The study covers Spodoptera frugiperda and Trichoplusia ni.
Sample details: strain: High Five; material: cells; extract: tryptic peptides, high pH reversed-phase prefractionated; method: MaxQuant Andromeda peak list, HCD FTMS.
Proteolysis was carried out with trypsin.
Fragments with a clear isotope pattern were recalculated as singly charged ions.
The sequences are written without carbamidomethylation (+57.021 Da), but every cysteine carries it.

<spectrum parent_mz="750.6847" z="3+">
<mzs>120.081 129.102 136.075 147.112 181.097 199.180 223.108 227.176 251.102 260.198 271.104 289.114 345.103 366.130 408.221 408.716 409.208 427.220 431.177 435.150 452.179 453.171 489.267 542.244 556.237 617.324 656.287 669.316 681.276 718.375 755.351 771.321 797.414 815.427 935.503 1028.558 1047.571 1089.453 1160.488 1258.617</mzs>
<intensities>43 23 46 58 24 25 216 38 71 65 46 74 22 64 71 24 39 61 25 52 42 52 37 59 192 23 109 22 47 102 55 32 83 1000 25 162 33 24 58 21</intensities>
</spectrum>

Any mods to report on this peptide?
The answer is no.

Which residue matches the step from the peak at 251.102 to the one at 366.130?
A gap of 115.028 fits aspartate (D), residue mass 115.027.

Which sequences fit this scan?
SYDSIDPTIDDNVPTQNDIK
Assignment confidence: 99%

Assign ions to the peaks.
815.43 (y7); 223.11 (a2); 556.24 (PTQND internal); 656.29 (PTIDDN internal); 718.38 (y6); 797.41 (y7-H2O); 408.22 (y7++); 251.10 (b2); 260.20 (y2); 366.13 (b3); 427.22 (IDPT internal); 542.24 (PTIDD internal); 147.11 (y1); 453.17 (b4); 435.15 (b4-H2O); 681.28 (b6); 136.08 (Y immonium); 489.27 (y4); 431.18 (DSID internal); 129.10 (y1-H2O); 617.32 (y5); 345.10 (DDN internal)

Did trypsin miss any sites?
It has none.

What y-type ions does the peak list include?
y1, y2, y4, y5, y6 and y7.

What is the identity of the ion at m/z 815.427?
m/z 815.427 = y7; the last 7 residues (PTQNDIK), charge 1+.

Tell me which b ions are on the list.
b2, b3, b4 and b6.